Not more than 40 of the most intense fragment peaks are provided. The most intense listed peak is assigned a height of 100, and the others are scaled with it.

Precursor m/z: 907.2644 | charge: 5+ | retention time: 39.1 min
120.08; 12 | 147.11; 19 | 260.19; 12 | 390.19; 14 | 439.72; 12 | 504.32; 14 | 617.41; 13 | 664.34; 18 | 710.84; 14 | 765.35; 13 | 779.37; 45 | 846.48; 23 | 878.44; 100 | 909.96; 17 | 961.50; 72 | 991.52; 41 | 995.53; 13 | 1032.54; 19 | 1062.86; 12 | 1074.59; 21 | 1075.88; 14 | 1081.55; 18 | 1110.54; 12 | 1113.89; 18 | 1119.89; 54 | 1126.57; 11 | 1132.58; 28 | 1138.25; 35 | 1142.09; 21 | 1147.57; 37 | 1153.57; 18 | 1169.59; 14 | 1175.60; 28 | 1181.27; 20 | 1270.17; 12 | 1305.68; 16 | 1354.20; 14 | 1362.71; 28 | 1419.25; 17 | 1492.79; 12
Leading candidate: LGEHNIDVLEGNEQFINAAK[Carbamidomethyl]IITHPNFNGNTLDNDIMLIK
Confidence in the match: 60%
Alternatives: LGEHNIDVLEGNEQFINAAKIITH[Carbamidomethyl]PNFNGNTLDNDIMLIK, 10%; another sequence or form, 30%
These differ only in where the modification sits.
Marked peaks (top candidate):
ion	m/z
imm. F	120.08
y1	147.11
y2	260.19
b7++	390.19
b8++	439.72
y5	617.41
b6	664.34
b13++	710.84
b7	779.37
y7	846.48
b8	878.44
y16++	909.96
y8	961.50
b9	991.52
y26+++	995.53
b28+++	1062.86
y9	1074.59
b30+++	1119.89
y30+++	1138.25
y20++	1142.09
b31+++	1153.57
y31+++	1181.27
y22++	1270.17
y23++	1305.68
y24-NH3++	1354.20
y24++	1362.71
y25++	1419.25
y26++	1492.79

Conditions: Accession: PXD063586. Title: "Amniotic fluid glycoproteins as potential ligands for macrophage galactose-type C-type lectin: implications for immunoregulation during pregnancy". The specimen is from Homo sapiens. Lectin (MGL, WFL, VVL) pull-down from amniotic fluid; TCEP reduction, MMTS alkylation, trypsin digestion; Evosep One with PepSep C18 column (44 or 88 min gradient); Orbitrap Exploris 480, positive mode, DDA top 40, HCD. Conditions of this sample: material: amniotic fluid. Proteolysis was carried out with trypsin. Data were collected on Orbitrap Exploris 480.